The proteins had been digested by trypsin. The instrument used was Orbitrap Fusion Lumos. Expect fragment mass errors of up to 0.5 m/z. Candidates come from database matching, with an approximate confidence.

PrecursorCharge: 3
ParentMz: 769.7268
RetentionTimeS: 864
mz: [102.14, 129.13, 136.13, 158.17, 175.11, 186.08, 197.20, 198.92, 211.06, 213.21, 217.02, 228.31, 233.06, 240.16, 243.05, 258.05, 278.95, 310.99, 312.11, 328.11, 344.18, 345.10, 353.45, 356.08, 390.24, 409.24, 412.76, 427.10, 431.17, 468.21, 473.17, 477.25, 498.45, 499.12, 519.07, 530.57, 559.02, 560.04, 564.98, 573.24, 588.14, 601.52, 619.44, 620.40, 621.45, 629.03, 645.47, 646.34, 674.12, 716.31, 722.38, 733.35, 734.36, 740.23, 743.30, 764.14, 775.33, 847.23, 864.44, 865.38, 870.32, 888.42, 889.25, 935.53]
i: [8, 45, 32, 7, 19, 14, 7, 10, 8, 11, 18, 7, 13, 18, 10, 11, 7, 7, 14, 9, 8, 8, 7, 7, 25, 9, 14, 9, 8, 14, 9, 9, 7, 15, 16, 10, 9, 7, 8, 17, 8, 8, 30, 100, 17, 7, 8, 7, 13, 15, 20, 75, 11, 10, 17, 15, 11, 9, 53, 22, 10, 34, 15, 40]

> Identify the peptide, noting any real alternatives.
KMGLEDTLEQLNAMITESKR - almost certain

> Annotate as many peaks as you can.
{"y1": 175.11, "y3": 390.24, "y5": 620.40, "y6": 733.35, "y7": 864.44, "y8": 935.53, "y11+++": 431.17, "b7": 775.33, "b8": 888.42, "b13++": 722.38, "y1-NH3": 158.17, "y5 iso1": 621.45, "y6 iso1": 734.36, "y7 iso1": 865.38, "b8 iso1": 889.25}

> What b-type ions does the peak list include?
b7, b8 and b13.

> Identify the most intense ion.
m/z 620.40 represents y5, namely the last 5 residues (TESKR), charge 1+.

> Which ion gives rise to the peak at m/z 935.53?
The ion observed at m/z 935.53 is y8. It represents the last 8 residues (AMITESKR), charge 1+.